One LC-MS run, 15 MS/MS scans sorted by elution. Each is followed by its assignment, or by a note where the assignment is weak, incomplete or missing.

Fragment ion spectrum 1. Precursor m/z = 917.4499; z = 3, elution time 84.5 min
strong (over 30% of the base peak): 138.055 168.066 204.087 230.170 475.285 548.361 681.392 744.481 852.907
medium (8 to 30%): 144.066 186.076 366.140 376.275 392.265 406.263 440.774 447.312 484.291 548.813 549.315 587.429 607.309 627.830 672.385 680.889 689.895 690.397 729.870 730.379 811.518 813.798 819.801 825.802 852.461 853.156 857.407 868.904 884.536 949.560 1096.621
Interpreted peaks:
mz,ion
376.28,y1
447.31,y2
548.36,y3
744.48,y5
587.43,b1
811.52,b3
406.26,b3++
884.54,y7-H3PO4
1096.62,y9-H3PO4
548.81,y9-H3PO4++
440.77,b4-H3PO4++
484.29,b5-H3PO4++
230.17,tag ion
549.32,y9-H3PO4++ isotope
Interpretation: [TMT6plex]-K[TMT6plex]SHS[Phospho]SPS[Phospho]LNPDAS[Phospho]PVTAK[TMT6plex] 65% or [TMT6plex]-K[TMT6plex]SHS[Phospho]S[Phospho]PSLNPDAS[Phospho]PVTAK[TMT6plex] 15% or [TMT6plex]-K[TMT6plex]SHSS[Phospho]PS[Phospho]LNPDAS[Phospho]PVTAK[TMT6plex] 15%
Positional isomers that this scan does not fully resolve.
Neutral mass: 2749.328 Da

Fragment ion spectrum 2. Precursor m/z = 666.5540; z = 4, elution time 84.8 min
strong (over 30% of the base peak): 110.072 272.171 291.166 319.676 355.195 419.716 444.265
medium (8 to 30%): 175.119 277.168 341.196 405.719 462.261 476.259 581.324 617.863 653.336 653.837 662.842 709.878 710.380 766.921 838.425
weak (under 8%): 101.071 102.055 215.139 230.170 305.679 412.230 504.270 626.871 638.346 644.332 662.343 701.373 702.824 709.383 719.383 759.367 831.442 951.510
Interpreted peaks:
mz,ion
175.12,y1
272.17,y2
444.27,b2
581.32,b3
291.17,b3++
638.35,b4
319.68,b4++
709.38,b5
355.20,b5++
838.43,b6
419.72,b6++
951.51,b7
476.26,b7++
341.20,y3-H3PO4
412.23,y4-H3PO4
215.14,int. IT
101.07,imm(Q)
102.06,imm(E)
110.07,imm(H)
230.17,tag ion
Interpretation: [TMT6plex]-VDHGAEIITQS[Phospho]PSRS[Phospho]SVAS[Phospho]PR 20% or [TMT6plex]-VDHGAEIITQS[Phospho]PSRSS[Phospho]VAS[Phospho]PR 15% or [TMT6plex]-VDHGAEIITQS[Phospho]PS[Phospho]RSSVAS[Phospho]PR 15% or [TMT6plex]-VDHGAEIIT[Phospho]QS[Phospho]PSRSSVAS[Phospho]PR 10% or none of these 40%
Positional isomers that this scan does not fully resolve.
Neutral mass: 2662.187 Da

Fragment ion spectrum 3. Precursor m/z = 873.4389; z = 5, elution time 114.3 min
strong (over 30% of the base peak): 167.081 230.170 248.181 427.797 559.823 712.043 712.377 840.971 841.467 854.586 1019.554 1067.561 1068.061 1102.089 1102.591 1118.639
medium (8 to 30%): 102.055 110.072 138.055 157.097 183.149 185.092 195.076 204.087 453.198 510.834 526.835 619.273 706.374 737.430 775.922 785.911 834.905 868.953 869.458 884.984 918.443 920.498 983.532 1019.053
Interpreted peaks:
mz,ion
1118.64,y11
559.82,y11++
840.97,y16++
1019.05,y20++
834.91,b10++
1102.09,y22-H3PO4++
854.59,b4-H3PO4
427.80,b4-H3PO4++
785.91,b10-H3PO4++
918.44,b12-NH3++
453.20,int. PPEE
102.06,imm(E)
110.07,imm(H)
230.17,tag ion
841.47,y16++ isotope
1019.55,y20++ isotope
1102.59,y22-H3PO4++ isotope
Interpretation: [TMT6plex]-IAK[TMT6plex]T[Phospho]PS[Phospho]PPEEPSPLPS[Phospho]PTASPNHTLAPASPAPVRPR 40% or [TMT6plex]-IAK[TMT6plex]T[Phospho]PS[Phospho]PPEEPSPLPSPTAS[Phospho]PNHTLAPASPAPVRPR 5% or [TMT6plex]-IAK[TMT6plex]T[Phospho]PS[Phospho]PPEEPSPLPSPTASPNHTLAPAS[Phospho]PAPVRPR 5% or none of these 50%
Positional isomers that this scan does not fully resolve.
Neutral mass: 4362.158 Da

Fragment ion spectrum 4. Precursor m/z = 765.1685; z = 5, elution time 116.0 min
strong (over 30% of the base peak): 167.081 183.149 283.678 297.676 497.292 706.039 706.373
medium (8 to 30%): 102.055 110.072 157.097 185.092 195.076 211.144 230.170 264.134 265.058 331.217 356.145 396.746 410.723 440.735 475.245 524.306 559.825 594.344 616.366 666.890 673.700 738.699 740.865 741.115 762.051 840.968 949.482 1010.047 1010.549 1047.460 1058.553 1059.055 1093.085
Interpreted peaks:
mz,ion
396.75,y7++
524.31,y10++
559.83,y11++
616.37,y12++
666.89,y13++
840.97,y16++
331.22,b1
1047.46,b7
1010.05,y20-H3PO4++
497.29,b3-H3PO4
594.34,b4-H3PO4
949.48,b7-H3PO4
356.15,int. PEE
102.06,imm(E)
110.07,imm(H)
230.17,tag ion
1010.55,y20-H3PO4++ isotope
Interpretation: [TMT6plex]-TPS[Phospho]PPEEPSPLPS[Phospho]PTAS[Phospho]PNHTLAPASPAPVRPR 45% or [TMT6plex]-TPS[Phospho]PPEEPS[Phospho]PLPSPTAS[Phospho]PNHTLAPASPAPVRPR 30% or [TMT6plex]-TPS[Phospho]PPEEPSPLPS[Phospho]PT[Phospho]ASPNHTLAPASPAPVRPR 5% or none of these 20%
Positional isomers that this scan does not fully resolve.
Neutral mass: 3820.806 Da

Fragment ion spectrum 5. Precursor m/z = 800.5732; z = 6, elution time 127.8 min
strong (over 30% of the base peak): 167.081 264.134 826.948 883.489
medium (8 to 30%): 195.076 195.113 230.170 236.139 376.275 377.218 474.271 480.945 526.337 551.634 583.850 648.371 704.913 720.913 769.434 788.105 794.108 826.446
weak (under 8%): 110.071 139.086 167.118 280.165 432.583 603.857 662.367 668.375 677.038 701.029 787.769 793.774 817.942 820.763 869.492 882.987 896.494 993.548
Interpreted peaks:
mz,ion
376.28,y1
603.86,y6++
720.91,y8++
480.95,y8+++
701.03,y14+++
526.34,b5++
583.85,b6++
648.37,b7++
432.58,b7+++
704.91,b8++
769.43,b9++
826.95,b10++
551.63,b10+++
883.49,b11++
474.27,y2-NH3
817.94,b10-H2O++
167.12,int. PP-CO
195.11,int. PP
110.07,imm(H)
230.17,tag ion
Interpretation: [TMT6plex]-VK[TMT6plex]EVHDELEDLPS[Phospho]PPPPLS[Phospho]PPPTTS[Phospho]PHK[TMT6plex]QTEDK[TMT6plex] 50% or [TMT6plex]-VK[TMT6plex]EVHDELEDLPS[Phospho]PPPPLSPPPT[Phospho]TS[Phospho]PHK[TMT6plex]QTEDK[TMT6plex] 5% or [TMT6plex]-VK[TMT6plex]EVHDELEDLPS[Phospho]PPPPLSPPPTT[Phospho]S[Phospho]PHK[TMT6plex]QTEDK[TMT6plex] 5% or [TMT6plex]-VK[TMT6plex]EVHDELEDLPS[Phospho]PPPPLS[Phospho]PPPT[Phospho]TSPHK[TMT6plex]QTEDK[TMT6plex] 5% or none of these 35%
Positional isomers that this scan does not fully resolve.
Neutral mass: 4797.396 Da

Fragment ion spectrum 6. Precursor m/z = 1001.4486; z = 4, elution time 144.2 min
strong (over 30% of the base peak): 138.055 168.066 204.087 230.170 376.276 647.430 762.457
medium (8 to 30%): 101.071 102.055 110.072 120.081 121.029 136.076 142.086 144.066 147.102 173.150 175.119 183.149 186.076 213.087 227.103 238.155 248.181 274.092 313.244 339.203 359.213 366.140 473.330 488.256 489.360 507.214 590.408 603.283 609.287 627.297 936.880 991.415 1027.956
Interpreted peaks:
mz,ion
376.28,y1
489.36,y2
590.41,y3
647.43,y4
762.46,y5
359.21,b1
488.26,b2
603.28,b3
991.42,b7-H3PO4
339.20,int. PLQ
101.07,imm(Q)
102.06,imm(E)
120.08,imm(F)
136.08,imm(Y)
230.17,tag ion
Interpretation: [TMT6plex]-EEDGS[Phospho]FDYS[Phospho]DEDNK[TMT6plex]PLQGSQTS[Phospho]LDGTIK[TMT6plex] 15% or [TMT6plex]-EEDGS[Phospho]FDYSDEDNK[TMT6plex]PLQGS[Phospho]QTS[Phospho]LDGTIK[TMT6plex] 15% or [TMT6plex]-EEDGS[Phospho]FDYS[Phospho]DEDNK[TMT6plex]PLQGS[Phospho]QTSLDGTIK[TMT6plex] 10% or [TMT6plex]-EEDGS[Phospho]FDYSDEDNK[TMT6plex]PLQGSQT[Phospho]S[Phospho]LDGTIK[TMT6plex] 10% or none of these 50%
Positional isomers that this scan does not fully resolve.
Neutral mass: 4001.765 Da

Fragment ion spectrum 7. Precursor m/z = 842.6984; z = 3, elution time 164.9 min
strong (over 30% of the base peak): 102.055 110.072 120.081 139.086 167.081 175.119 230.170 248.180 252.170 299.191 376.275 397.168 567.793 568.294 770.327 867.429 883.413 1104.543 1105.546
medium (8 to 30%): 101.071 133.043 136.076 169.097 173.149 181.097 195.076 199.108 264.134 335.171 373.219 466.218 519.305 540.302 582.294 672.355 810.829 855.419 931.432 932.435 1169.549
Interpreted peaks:
mz,ion
175.12,y1
931.43,y8
466.22,y8++
397.17,b1
770.33,b4
883.41,b5
867.43,y8-CH4SO
672.36,b4-H3PO4
855.42,a5
101.07,imm(Q)
102.06,imm(E)
120.08,imm(F)
230.17,tag ion
932.44,y8 isotope
Interpretation: [TMT6plex]-S[Phospho]PFEIIS[Phospho]PPAS[Phospho]PPEM[Oxidation]TGQR 65% or none of these 35%
Neutral mass: 2525.073 Da

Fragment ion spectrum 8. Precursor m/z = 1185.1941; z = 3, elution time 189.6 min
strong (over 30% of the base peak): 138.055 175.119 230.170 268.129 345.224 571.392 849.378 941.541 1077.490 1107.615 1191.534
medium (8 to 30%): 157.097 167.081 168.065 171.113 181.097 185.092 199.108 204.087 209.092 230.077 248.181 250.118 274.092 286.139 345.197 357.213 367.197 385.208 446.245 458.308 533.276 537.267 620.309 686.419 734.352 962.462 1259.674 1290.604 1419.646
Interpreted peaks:
mz,ion
175.12,y1
345.22,y3
458.31,y4
571.39,y5
686.42,y6
941.54,y9
345.20,b1
446.25,b2
533.28,b3
620.31,b4
734.35,b5
849.38,b6
962.46,b7
1107.62,y11-H3PO4
157.10,int. GV
167.08,int. PS-H2O
171.11,int. LG
185.09,int. PS
230.08,int. ND
268.13,int. GVE-H2O
286.14,int. GVE
385.21,int. PSTV
230.17,tag ion
Interpretation: [TMT6plex]-DTSSNDINGGVEPT[Phospho]PSTVST[Phospho]PS[Phospho]PSADLLGLR 25% or [TMT6plex]-DTSSNDINGGVEPTPSTVS[Phospho]T[Phospho]PS[Phospho]PSADLLGLR 10% or [TMT6plex]-DTSSNDINGGVEPT[Phospho]PSTVS[Phospho]TPS[Phospho]PSADLLGLR 10% or [TMT6plex]-DTSSNDINGGVEPTPS[Phospho]TVST[Phospho]PS[Phospho]PSADLLGLR 10% or none of these 45%
Positional isomers that this scan does not fully resolve.
Neutral mass: 3552.560 Da

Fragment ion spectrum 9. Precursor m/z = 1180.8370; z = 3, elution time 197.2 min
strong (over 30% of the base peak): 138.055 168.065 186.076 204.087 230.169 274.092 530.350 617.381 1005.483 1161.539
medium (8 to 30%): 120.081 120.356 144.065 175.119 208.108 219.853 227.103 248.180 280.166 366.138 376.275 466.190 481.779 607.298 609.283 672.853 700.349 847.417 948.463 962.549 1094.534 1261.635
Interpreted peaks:
mz,ion
376.28,y1
530.35,y3
617.38,y4
962.55,y7
481.78,y7++
700.35,b4
847.42,b5
948.46,b6
1005.48,b7
672.85,y11-H3PO4++
1161.54,b9-H3PO4
120.08,imm(F)
230.17,tag ion
Interpretation: [TMT6plex]-GYSYFTGSS[Phospho]PPLS[Phospho]PS[Phospho]TPSES[Phospho]PTFSPGK[TMT6plex] 55% or [TMT6plex]-GYSYFTGS[Phospho]SPPLS[Phospho]PS[Phospho]TPSES[Phospho]PTFSPGK[TMT6plex] 15% or [TMT6plex]-GYSYFTGSS[Phospho]PPLS[Phospho]PS[Phospho]TPS[Phospho]ESPTFSPGK[TMT6plex] 10% or none of these 20%
Positional isomers that this scan does not fully resolve.
Neutral mass: 3539.489 Da

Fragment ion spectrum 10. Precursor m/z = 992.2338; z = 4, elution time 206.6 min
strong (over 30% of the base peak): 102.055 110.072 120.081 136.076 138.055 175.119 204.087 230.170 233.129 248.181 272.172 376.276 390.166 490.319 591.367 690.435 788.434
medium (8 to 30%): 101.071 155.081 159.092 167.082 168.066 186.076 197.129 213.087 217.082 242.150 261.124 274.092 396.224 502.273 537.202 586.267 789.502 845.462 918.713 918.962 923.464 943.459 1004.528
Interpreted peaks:
mz,ion
376.28,y1
490.32,y2
591.37,y3
690.44,y4
789.50,y5
788.43,b5
1004.53,b7-H3PO4
390.17,int. PYE
396.22,int. PGLQ
537.20,int. PYEM[Oxidation]
101.07,imm(Q)
102.06,imm(E)
120.08,imm(F)
136.08,imm(Y)
230.17,tag ion
Interpretation: [TMT6plex]-LQSTEFS[Phospho]PSGSEAGS[Phospho]PGLQIYPYEM[Oxidation]LVVTNK[TMT6plex] isolated at M+2 25% or [TMT6plex]-LQSTEFS[Phospho]PS[Phospho]GSEAGSPGLQIYPYEM[Oxidation]LVVTNK[TMT6plex] isolated at M+2 10% or [TMT6plex]-LQSTEFS[Phospho]PSGS[Phospho]EAGSPGLQIYPYEM[Oxidation]LVVTNK[TMT6plex] isolated at M+2 10% or none of these 55%
Positional isomers that this scan does not fully resolve.
Neutral mass: 3964.906 Da (M+2 peak)

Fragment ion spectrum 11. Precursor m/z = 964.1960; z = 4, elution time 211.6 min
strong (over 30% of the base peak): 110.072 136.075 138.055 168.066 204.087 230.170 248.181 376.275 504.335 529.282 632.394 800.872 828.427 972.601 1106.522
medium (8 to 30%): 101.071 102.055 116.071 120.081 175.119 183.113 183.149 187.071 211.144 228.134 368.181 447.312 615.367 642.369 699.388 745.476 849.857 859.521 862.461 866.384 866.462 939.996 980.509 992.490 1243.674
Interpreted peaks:
mz,ion
376.28,y1
504.34,y2
632.39,y3
745.48,y4
859.52,y5
972.60,y6
529.28,b3
642.37,b4
699.39,b5
828.43,b6
1106.52,b8
615.37,y3-NH3
183.15,int. PL-CO
187.07,int. GE
211.14,int. PL
228.13,int. LN
101.07,imm(Q)
102.06,imm(E)
136.08,imm(Y)
230.17,tag ion
Interpretation: [TMT6plex]-SPDLGEYDPLTQADS[Phospho]DES[Phospho]EDDLVLNLQQK[TMT6plex] isolated at M+1 35% or [TMT6plex]-SPDLGEYDPLT[Phospho]QADS[Phospho]DESEDDLVLNLQQK[TMT6plex] isolated at M+1 25% or [TMT6plex]-SPDLGEYDPLT[Phospho]QADSDES[Phospho]EDDLVLNLQQK[TMT6plex] isolated at M+1 25%
Positional isomers that this scan does not fully resolve.
Neutral mass: 3852.755 Da (M+1 peak)

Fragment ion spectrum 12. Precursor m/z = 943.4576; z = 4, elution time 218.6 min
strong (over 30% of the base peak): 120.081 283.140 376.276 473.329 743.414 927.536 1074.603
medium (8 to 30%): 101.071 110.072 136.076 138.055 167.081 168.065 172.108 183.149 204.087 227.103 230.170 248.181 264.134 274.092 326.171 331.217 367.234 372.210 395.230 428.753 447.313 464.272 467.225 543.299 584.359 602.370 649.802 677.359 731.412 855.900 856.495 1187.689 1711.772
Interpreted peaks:
mz,ion
376.28,y1
473.33,y2
602.37,y3
731.41,y4
331.22,b1
543.30,b3
743.41,b5
856.50,b6
927.54,b7
1074.60,b8
1187.69,b9
584.36,y3-H2O
1711.77,y28-NH3++
227.10,int. PE
283.14,int. PGQ
326.17,int. PEV
101.07,imm(Q)
120.08,imm(F)
230.17,tag ion
Interpretation: [TMT6plex]-TPDSLIAFIPGQPS[Phospho]PIPEVSEES[Phospho]EEEEPK[TMT6plex] isolated at M+1 40% or [TMT6plex]-TPDSLIAFIPGQPS[Phospho]PIPEVS[Phospho]EESEEEEPK[TMT6plex] isolated at M+1 35% or [TMT6plex]-TPDSLIAFIPGQPSPIPEVS[Phospho]EES[Phospho]EEEEPK[TMT6plex] isolated at M+1 10%
Positional isomers that this scan does not fully resolve.
Neutral mass: 3769.801 Da (M+1 peak)

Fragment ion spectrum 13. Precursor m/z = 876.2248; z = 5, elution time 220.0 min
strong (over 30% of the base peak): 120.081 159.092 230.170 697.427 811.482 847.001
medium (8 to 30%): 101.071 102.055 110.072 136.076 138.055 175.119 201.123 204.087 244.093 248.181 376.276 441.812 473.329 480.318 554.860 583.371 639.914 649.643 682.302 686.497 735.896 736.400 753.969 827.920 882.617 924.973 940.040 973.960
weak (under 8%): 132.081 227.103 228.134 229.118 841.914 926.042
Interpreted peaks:
mz,ion
376.28,y1
473.33,y2
480.32,y4++
686.50,b2
882.62,b4
441.81,b4++
554.86,b6++
583.37,b7++
639.91,b8++
697.43,b9++
753.97,b10++
811.48,b11++
847.00,b12++
940.04,b13++
201.12,int. LD-CO
227.10,int. PE
228.13,int. IN
229.12,int. LD
244.09,int. NE
102.06,imm(E)
159.09,imm(W)
230.17,tag ion
Interpretation: [TMT6plex]-K[TMT6plex]VPVPEGLDLDAWINEPPS[Phospho]DS[Phospho]ES[Phospho]EDEK[TMT6plex]PK[TMT6plex] 75% or none of these 25%
Neutral mass: 4376.088 Da

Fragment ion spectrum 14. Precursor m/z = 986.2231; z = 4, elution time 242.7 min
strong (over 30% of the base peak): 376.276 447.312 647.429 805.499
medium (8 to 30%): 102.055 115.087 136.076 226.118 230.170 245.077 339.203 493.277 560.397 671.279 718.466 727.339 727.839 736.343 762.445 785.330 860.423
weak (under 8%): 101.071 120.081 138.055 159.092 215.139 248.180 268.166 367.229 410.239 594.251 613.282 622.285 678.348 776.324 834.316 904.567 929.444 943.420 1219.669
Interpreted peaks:
mz,ion
376.28,y1
447.31,y2
560.40,y3
647.43,y4
718.47,y5
805.50,y6
904.57,y7
1219.67,y10
367.23,b1
860.42,b5
834.32,b12++
762.45,b5-H3PO4
929.44,b6-H3PO4
671.28,b10-H3PO4++
785.33,b12-H3PO4++
215.14,int. TL
226.12,int. PQ
245.08,int. DE
339.20,int. PQL
410.24,int. PQLA
101.07,imm(Q)
102.06,imm(E)
230.17,tag ion
Interpretation: [TMT6plex]-HLS[Phospho]NVS[Phospho]S[Phospho]TGSIDMVDSPQLATLADEVSASLAK[TMT6plex] 25% or [TMT6plex]-HLS[Phospho]NVS[Phospho]STGS[Phospho]IDMVDSPQLATLADEVSASLAK[TMT6plex] 20% or [TMT6plex]-HLS[Phospho]NVS[Phospho]ST[Phospho]GSIDMVDSPQLATLADEVSASLAK[TMT6plex] 15% or [TMT6plex]-HLS[Phospho]NVSS[Phospho]TGS[Phospho]IDMVDSPQLATLADEVSASLAK[TMT6plex] 15% or none of these 25%
Positional isomers that this scan does not fully resolve.
Neutral mass: 3940.863 Da

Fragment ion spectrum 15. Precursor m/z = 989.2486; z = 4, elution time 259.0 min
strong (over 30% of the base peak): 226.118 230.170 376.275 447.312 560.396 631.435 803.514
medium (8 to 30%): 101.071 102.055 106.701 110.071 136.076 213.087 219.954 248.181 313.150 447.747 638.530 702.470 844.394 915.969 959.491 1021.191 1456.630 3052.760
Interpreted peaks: no ion series assigned
Interpretation: unidentified
Neutral mass: 3952.965 Da

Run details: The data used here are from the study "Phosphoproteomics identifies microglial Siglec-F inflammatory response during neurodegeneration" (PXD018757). The analysed material came from Mus musculus. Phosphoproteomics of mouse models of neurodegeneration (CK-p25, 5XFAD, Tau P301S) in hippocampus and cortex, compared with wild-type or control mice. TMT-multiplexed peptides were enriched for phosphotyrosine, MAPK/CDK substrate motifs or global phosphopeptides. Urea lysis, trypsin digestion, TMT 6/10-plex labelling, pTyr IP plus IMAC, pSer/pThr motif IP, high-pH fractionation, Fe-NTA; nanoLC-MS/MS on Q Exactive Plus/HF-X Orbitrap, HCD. The sample: method: TMT labelled, phosphopeptide enrichment, LC-MS/MS. Proteolysis: trypsin. The data were collected using HCD fragmentation.